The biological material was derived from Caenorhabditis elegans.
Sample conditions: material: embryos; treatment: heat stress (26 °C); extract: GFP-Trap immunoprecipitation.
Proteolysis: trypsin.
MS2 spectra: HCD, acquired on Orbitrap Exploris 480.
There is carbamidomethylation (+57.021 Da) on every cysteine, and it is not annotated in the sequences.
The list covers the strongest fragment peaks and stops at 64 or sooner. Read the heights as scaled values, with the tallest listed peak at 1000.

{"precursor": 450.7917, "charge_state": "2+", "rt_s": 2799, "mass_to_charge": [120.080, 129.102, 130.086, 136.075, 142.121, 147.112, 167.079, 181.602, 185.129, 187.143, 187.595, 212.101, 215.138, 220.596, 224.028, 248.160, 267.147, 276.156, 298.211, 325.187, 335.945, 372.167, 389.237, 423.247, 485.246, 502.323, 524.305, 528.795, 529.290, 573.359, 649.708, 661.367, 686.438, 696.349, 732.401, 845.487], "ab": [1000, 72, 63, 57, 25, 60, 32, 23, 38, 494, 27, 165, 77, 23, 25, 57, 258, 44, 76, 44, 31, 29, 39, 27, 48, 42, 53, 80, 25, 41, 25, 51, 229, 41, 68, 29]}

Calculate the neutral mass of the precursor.
In daltons, 899.569, from (m/z − 1.00728) × 2.

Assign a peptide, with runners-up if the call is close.
TILALIEK
Reliability: almost certain, 99%

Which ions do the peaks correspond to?
129.10 -> y1-H2O+, 130.09 -> y1-NH3+, 147.11 -> y1+, 187.14 -> a2+, 215.14 -> b2+, 276.16 -> y2+, 298.21 -> internal ILA, 389.24 -> y3+, 502.32 -> y4+, 573.36 -> y5+, 686.44 -> y6+

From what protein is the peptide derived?
Son of sevenless homolog (sos-1, Q9N5D3), residues 815 to 822.

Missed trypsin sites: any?
Missed cleavages: none.

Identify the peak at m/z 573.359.
m/z 573.359 corresponds to y5+, i.e. the last 5 residues (ALIEK), charge 1+.

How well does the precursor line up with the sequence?
The calculated value is m/z 450.7919, and the resulting error is -0.4 ppm.